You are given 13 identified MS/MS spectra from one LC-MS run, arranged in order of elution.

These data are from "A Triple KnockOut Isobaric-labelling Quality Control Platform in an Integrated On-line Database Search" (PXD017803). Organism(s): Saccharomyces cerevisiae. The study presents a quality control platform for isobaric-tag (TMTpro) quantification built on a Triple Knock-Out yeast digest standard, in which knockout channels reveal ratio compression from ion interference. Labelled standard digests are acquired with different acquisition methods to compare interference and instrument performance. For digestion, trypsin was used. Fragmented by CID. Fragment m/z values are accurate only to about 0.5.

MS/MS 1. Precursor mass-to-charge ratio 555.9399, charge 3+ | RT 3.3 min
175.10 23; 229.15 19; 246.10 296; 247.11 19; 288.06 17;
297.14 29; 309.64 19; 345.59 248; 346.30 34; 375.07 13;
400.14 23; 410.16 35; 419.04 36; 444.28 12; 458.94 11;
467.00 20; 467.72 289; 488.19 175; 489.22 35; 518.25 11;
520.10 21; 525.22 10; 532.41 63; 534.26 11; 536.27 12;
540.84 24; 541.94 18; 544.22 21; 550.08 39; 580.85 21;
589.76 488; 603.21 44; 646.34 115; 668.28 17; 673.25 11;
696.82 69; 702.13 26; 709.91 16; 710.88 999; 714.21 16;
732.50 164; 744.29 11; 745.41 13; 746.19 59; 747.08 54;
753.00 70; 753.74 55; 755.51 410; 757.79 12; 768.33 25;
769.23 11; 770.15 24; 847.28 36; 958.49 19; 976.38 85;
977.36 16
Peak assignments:
175.10	y1 +R
246.10	y2 +A
488.19	y4 +LE
847.28	y7 +DED
976.38	y8 +E
345.59	b3++ +[+304.2054]-RND
410.16	b4++ +E
467.72	b5++ +D
532.41	b6++ +E
589.76	b7++ +D
646.34	b8++ +L
710.88	b9++ +E
746.19	b10++ +A
580.85	b7-H2O++
489.22	y4 iso1
977.36	y8 iso1
ID: [+304.2054]-RNDEDEDLEAR
Probability: 0.99
Theoretical neutral mass: 1664.7909 Da
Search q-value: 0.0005
Taxon: Saccharomyces cerevisiae
Precursor neutral mass: 1664.798 Da
Order not fixed by the main ion series: R1-D3

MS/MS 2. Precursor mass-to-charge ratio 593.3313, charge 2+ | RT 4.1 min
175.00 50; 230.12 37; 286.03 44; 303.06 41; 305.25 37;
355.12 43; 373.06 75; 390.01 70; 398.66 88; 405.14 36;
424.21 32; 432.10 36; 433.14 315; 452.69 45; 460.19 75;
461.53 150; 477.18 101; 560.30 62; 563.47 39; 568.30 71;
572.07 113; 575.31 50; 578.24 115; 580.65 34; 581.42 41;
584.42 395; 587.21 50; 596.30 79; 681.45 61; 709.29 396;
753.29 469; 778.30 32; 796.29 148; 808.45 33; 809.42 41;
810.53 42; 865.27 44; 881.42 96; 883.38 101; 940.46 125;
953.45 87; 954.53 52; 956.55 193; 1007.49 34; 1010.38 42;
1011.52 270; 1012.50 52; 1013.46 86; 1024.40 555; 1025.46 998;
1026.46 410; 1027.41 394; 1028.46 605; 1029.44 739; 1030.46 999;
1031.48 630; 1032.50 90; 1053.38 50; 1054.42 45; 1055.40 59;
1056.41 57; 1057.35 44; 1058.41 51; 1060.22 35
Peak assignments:
175.00	y1 +R
303.06	y3 +GA
477.18	y5 +SS
753.29	y7 +YI
433.14	b1 +[+304.2054]-Q
596.30	b2 +Y
709.29	b3 +I
796.29	b4 +S
883.38	b5 +S
940.46	b6 +G
1011.52	b7 +A
286.03	y3-NH3
373.06	y4-NH3
460.19	y5-NH3
578.24	b2-H2O
778.30	b4-H2O
405.14	a1
568.30	a2
681.45	a3
584.42	parent-H2O++
1012.50	b7 iso1
ID: [+304.2054]-QYISSGAR
Probability: 0.99
Theoretical neutral mass: 1184.6456 Da
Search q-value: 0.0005
Precursor neutral mass: 1184.648 Da
Order not fixed by the main ion series: none

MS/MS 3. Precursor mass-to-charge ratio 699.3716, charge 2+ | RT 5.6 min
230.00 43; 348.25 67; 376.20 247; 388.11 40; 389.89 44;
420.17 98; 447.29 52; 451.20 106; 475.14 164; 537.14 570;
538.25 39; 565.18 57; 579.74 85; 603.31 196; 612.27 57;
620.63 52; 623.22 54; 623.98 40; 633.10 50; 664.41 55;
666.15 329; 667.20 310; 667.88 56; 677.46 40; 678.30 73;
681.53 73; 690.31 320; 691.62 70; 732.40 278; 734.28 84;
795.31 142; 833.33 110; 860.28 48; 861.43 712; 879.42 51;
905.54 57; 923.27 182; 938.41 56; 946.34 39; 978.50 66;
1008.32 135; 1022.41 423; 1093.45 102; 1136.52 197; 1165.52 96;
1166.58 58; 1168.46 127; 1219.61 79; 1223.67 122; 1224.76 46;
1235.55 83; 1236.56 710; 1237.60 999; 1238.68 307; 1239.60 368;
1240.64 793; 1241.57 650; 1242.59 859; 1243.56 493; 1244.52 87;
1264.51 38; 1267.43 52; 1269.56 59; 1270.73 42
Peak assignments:
537.14	y4
666.15	y5 +E
795.31	y6 +E
923.27	y7 +Q
1022.41	y8 +V
376.20	b1 +[+304.2054]-A
475.14	b2 +V
603.31	b3 +Q
732.40	b4 +E
861.43	b5 +E
1008.32	b6 +F
1136.52	b7 +Q
1223.67	b8 +S
348.25	a1
447.29	a2
690.31	parent-H2O++
538.25	y4 iso1
1224.76	b8 iso1
ID: [+304.2054]-AVQEEFQSR
Probability: 0.99
Theoretical neutral mass: 1396.7253 Da
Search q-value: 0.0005
Taxon: Saccharomyces cerevisiae
Precursor neutral mass: 1396.729 Da
Order not fixed by the main ion series: none

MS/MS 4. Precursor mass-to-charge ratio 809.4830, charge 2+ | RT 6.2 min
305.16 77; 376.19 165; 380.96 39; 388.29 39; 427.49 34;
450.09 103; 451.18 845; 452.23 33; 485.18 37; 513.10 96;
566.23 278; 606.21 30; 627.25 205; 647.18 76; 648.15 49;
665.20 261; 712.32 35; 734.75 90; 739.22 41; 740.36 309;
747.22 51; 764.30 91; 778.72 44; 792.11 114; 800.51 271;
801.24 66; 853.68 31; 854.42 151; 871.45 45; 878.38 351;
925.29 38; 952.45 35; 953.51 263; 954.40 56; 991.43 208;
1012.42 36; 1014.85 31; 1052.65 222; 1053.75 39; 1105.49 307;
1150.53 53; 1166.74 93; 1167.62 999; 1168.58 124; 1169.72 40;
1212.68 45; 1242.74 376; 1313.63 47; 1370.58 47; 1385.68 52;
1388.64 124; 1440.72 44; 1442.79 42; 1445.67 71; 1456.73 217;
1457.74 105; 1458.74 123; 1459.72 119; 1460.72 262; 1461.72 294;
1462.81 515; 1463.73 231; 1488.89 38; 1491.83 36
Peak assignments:
451.18	y1 +K[+304.2054]
566.23	y2 +D
665.20	y3 +V
764.30	y4 +V
878.38	y5 +N
991.43	y6 +I
1105.49	y7 +N
1242.74	y8 +H
376.19	b1 +[+304.2054]-A
513.10	b2 +H
627.25	b3 +N
740.36	b4 +I
854.42	b5 +N
953.51	b6 +V
1052.65	b7 +V
1167.62	b8 +D
647.18	y3-H2O
1150.53	b8-NH3
485.18	a2
712.32	a4
800.51	parent-H2O++
452.23	y1 iso1
954.40	b6 iso1
1053.75	b7 iso1
1168.58	b8 iso1
ID: [+304.2054]-AHNINVVDK[+304.2054]
Probability: 0.99
Theoretical neutral mass: 1616.9460 Da
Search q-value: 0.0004
Taxon: Saccharomyces cerevisiae
Precursor neutral mass: 1616.951 Da
Order not fixed by the main ion series: none

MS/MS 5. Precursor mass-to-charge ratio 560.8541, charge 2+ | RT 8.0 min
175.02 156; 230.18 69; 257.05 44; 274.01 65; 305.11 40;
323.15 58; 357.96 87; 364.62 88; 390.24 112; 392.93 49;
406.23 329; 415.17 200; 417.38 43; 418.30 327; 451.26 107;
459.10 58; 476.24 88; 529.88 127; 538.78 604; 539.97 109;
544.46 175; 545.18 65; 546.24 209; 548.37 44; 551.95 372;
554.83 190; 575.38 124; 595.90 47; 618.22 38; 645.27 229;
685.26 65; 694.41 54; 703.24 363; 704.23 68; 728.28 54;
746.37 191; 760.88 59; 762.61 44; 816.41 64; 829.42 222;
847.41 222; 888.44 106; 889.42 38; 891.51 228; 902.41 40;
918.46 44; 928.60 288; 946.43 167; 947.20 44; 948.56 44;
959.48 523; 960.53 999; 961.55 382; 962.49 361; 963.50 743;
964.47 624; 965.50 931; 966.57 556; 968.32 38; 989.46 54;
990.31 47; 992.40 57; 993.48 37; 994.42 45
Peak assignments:
175.02	y1 +R
274.01	y2 +V
476.24	y4 +TT
575.38	y5 +V
703.24	y6 +Q
418.30	b1 +[+304.2054]-L
546.24	b2 +Q
645.27	b3 +V
746.37	b4 +T
847.41	b5 +T
946.43	b6 +V
257.05	y2-NH3
459.10	y4-NH3
685.26	y6-H2O
728.28	b4-H2O
829.42	b5-H2O
390.24	a1
918.46	a6
551.95	parent-H2O++
704.23	y6 iso1
ID: [+304.2054]-LQVTTVR
Probability: 0.99
Theoretical neutral mass: 1119.6919 Da
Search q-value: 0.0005
Taxon: Saccharomyces cerevisiae
Precursor neutral mass: 1119.694 Da
Order not fixed by the main ion series: none

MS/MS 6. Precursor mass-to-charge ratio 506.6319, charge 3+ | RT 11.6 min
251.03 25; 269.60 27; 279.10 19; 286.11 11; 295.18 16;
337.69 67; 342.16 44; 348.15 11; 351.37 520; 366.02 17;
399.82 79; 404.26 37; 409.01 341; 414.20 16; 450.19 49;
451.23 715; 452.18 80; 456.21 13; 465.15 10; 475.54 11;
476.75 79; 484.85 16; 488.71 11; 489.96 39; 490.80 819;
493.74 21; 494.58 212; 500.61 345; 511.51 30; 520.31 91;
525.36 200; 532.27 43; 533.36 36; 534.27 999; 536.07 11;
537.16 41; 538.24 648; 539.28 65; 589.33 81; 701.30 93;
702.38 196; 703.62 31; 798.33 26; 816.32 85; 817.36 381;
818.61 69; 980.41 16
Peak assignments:
451.23	y1 +K[+304.2054]
538.24	y2 +S
269.60	y2++
701.30	y3 +Y
816.32	y4 +D
493.74	y6++ +GI
404.26	b1 +[+304.2054]-V
532.27	b2 +Q
589.33	b3 +G
702.38	b4 +I
817.36	b5 +D
980.41	b6 +Y
490.80	b6++
534.27	b7++ +S
520.31	y2-H2O
798.33	y4-H2O
399.82	y4-H2O++
525.36	b7-H2O++
351.37	y3++ or b4++
409.01	b5++ or y4++
500.61	parent-H2O+++
452.18	y1 iso1
539.28	y2 iso1
ID: [+304.2054]-VQGIDYSK[+304.2054]
Probability: 0.90
Lower-ranked matches: [+304.2054]-SQPSLYSK[+304.2054] (prob. 0.05)
Different peptides fit this precursor.
Theoretical neutral mass: 1516.8711 Da
Precursor neutral mass: 1516.874 Da
Order not fixed by the main ion series: none

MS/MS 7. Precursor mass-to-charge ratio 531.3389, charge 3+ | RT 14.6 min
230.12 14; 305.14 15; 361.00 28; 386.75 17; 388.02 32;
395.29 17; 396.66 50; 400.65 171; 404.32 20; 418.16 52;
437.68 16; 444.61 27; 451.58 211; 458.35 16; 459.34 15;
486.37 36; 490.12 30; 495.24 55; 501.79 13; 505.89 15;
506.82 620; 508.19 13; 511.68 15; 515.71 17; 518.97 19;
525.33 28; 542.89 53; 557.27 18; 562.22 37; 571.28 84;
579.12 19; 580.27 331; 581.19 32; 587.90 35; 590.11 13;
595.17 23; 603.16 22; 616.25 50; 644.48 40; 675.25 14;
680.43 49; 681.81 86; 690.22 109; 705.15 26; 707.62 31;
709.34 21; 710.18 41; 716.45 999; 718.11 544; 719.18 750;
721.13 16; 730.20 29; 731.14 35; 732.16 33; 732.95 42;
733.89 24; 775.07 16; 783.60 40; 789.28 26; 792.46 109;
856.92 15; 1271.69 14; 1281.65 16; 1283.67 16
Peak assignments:
451.58	y1 +K[+304.2054]
580.27	y2 +E
792.46	y4 +PD
396.66	y4++
587.90	y7++ +LLR
418.16	b1 +[+304.2054]-I
644.48	b3 +LL
400.65	b4++ +R
506.82	b6++ +PD
571.28	b7++ +E
783.60	b4-NH3
581.19	y2 iso1
ID: [+304.2054]-ILLRPDEK[+304.2054]
Probability: 0.98
Theoretical neutral mass: 1590.9919 Da
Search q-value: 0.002
Taxon: Saccharomyces cerevisiae
Precursor neutral mass: 1590.995 Da
Order not fixed by the main ion series: P5-D6

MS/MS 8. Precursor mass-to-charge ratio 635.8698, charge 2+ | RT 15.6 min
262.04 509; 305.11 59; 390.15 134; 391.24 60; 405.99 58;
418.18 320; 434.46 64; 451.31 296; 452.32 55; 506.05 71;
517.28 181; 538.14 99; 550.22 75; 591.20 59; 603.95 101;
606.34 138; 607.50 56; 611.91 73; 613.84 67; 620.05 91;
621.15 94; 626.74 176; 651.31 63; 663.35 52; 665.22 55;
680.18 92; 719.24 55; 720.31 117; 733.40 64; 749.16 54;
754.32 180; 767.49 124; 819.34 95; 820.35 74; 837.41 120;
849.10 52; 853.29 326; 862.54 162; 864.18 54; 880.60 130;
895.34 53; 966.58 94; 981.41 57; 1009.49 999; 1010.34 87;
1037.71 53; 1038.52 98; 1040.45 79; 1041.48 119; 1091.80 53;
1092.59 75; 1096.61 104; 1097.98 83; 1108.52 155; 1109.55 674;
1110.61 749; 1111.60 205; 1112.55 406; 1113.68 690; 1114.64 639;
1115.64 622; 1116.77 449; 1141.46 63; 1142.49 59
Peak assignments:
262.04	y2 +SR
591.20	y5 +SIE
754.32	y6 +Y
853.29	y7 +V
418.18	b1 +[+304.2054]-L
517.28	b2 +V
767.49	b4 +YS
880.60	b5 +I
1009.49	b6 +E
1096.61	b7 +S
663.35	b3-NH3
862.54	b5-H2O
390.15	a1
626.74	parent-H2O++
1010.34	b6 iso1
ID: [+304.2054]-LVYSIESR
Probability: 0.99
Theoretical neutral mass: 1269.7236 Da
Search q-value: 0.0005
Taxon: Saccharomyces cerevisiae
Precursor neutral mass: 1269.725 Da
Order not fixed by the main ion series: none

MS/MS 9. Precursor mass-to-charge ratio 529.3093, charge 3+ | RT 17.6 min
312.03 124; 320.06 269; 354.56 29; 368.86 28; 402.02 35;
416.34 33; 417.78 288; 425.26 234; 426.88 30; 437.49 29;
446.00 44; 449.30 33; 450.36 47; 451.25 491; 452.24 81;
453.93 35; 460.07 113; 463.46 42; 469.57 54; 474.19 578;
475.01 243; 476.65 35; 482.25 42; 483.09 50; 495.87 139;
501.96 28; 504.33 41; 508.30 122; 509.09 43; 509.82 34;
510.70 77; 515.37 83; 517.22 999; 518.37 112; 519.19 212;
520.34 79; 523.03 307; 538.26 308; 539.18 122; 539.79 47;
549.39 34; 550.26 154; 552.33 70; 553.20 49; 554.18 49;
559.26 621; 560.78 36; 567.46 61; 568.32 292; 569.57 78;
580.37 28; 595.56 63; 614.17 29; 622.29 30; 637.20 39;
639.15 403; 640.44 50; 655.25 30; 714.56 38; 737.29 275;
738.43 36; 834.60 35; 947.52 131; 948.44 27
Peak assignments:
451.25	y1 +K[+304.2054]
538.26	y2 +S
639.15	y3 +T
320.06	y3++
425.26	y5++ +PI
737.29	b4
417.78	b5++ +P
947.52	b6 +I
474.19	b6++
568.32	b8++ +TS
559.26	b8-H2O++
452.24	y1 iso1
539.18	y2 iso1
738.43	b4 iso1
948.44	b6 iso1
ID: [+304.2054]-SVMDPITSK[+304.2054]
Probability: 0.95
Theoretical neutral mass: 1584.9007 Da
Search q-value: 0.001
Taxon: Saccharomyces cerevisiae
Precursor neutral mass: 1584.906 Da
Order not fixed by the main ion series: S1-D4

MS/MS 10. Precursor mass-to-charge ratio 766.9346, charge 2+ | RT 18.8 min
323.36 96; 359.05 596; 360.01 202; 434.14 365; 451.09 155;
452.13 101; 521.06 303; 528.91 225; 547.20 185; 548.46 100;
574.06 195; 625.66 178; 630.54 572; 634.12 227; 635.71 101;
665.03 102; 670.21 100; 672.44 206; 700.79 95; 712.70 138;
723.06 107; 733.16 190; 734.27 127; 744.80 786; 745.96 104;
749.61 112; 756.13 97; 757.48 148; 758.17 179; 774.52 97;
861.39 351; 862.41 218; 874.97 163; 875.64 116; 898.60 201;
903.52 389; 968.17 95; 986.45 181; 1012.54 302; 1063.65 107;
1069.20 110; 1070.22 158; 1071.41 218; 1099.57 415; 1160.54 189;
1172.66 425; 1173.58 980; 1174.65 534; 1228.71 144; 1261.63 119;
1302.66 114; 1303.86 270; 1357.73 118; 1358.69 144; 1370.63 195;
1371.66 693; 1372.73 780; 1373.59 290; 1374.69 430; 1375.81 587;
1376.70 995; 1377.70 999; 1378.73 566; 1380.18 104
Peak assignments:
630.54	y6
986.45	y9 +NIE
1099.57	y10 +I
434.14	b1 +[+304.2054]-E
547.20	b2 +I
774.52	b4 +NI
903.52	b5 +E
1160.54	b8 +SGL
1261.63	b9 +T
1358.69	b10 +P
757.48	b4-NH3
758.17	parent-H2O++
ID: [+304.2054]-EINIESGLTPR
Probability: 0.90
Theoretical neutral mass: 1531.8513 Da
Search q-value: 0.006
Taxon: Saccharomyces cerevisiae
Precursor neutral mass: 1531.855 Da
Order not fixed by the main ion series: N3-I4, S6-L8

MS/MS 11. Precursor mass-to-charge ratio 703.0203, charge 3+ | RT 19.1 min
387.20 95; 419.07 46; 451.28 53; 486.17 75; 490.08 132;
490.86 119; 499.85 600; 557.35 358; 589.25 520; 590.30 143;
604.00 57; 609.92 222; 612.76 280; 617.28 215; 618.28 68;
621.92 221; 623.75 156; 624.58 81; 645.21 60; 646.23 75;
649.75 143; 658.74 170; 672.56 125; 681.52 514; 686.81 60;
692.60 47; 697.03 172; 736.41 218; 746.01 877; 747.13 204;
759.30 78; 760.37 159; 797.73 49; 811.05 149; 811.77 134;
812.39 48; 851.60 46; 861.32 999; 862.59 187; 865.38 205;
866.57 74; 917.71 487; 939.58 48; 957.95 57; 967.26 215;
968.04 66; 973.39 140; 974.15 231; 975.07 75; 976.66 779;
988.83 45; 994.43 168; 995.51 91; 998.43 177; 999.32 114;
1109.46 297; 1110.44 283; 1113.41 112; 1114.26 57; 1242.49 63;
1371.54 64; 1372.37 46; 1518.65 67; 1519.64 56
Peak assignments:
387.20	y3 +IVR
486.17	y4 +V
617.28	y5 +M
861.32	y7 +DE
998.43	y8 +H
499.85	y8++
1113.41	y9 +D
557.35	y9++
1242.49	y10 +E
621.92	y10++
1371.54	y11 +E
686.81	y11++
1518.65	y12 +F
419.07	b1 +[+304.2054]-N
490.08	b2 +A
589.25	b3 +V
736.41	b4 +F
865.38	b5 +E
994.43	b6 +E
1109.46	b7 +D
623.75	b8++ +H
681.52	b9++ +D
746.01	b10++ +E
811.77	b11++ +M
917.71	b13++ +VI
967.26	b14++ +V
612.76	y10-H2O++
957.95	b14-H2O++
697.03	parent-H2O+++
590.30	b3 iso1
618.28	y5 iso1
866.57	b5 iso1
995.51	b6 iso1
999.32	y8 iso1
1114.26	y9 iso1
1372.37	y11 iso1
1519.64	y12 iso1
ID: [+304.2054]-NAVFEEDHDEMVIVR
Probability: 0.99
Theoretical neutral mass: 2106.0359 Da
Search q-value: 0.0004
Taxon: Saccharomyces cerevisiae
Precursor neutral mass: 2106.039 Da
Order not fixed by the main ion series: none

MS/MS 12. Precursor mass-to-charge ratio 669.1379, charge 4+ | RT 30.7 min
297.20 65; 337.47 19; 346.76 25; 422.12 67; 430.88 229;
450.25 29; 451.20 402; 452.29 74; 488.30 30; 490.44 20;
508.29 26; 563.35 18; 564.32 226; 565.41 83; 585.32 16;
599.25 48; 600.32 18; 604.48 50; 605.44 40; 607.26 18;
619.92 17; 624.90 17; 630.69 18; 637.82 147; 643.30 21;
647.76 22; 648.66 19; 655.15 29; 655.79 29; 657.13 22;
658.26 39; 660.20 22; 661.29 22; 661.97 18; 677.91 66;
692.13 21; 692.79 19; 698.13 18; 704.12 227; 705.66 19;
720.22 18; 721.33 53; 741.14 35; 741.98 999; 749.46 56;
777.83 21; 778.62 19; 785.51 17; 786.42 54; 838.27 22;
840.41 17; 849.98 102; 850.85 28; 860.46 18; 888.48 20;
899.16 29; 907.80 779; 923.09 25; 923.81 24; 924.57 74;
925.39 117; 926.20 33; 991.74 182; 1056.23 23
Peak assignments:
451.20	y1 +K[+304.2054]
564.32	y2 +L
430.88	y5++ +PAQ
849.98	b9++
907.80	b10++ +D
991.74	b12++ +PA
452.29	y1 iso1
565.41	y2 iso1
ID: [+304.2054]-K[+304.2054]LEEVFSEQDPAQLK[+304.2054]
Probability: 0.99
Theoretical neutral mass: 2672.5153 Da
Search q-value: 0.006
Taxon: Saccharomyces cerevisiae
Precursor neutral mass: 2672.522 Da
Order not fixed by the main ion series: K1-Q9, P11-A12

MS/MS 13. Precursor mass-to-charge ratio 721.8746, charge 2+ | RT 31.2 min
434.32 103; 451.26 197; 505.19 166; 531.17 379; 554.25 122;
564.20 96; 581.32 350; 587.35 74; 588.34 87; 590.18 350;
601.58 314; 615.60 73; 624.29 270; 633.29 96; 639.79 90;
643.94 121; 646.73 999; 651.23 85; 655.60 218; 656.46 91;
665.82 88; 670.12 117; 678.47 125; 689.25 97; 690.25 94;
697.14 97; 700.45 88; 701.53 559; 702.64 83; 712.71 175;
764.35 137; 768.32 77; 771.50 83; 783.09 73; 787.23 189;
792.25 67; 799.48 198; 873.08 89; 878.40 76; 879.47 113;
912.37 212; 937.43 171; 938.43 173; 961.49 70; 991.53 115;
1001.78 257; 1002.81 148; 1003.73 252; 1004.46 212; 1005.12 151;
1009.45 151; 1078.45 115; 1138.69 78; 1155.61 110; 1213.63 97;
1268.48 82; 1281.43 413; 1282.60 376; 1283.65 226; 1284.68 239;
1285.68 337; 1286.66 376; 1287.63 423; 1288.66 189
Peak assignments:
531.17	y4
938.43	y7 +MFE
1009.45	y8 +A
434.32	b1 +[+304.2054]-E
505.19	b2 +A
912.37	b5 +MFE
1155.61	b7 +GW
1268.48	b8 +I
712.71	parent-H2O++
ID: [+304.2054]-EAMFEGWIR
Probability: 0.90
Theoretical neutral mass: 1441.7331 Da
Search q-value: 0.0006
Taxon: Saccharomyces cerevisiae
Precursor neutral mass: 1441.735 Da
Order not fixed by the main ion series: M3-E5, G6-W7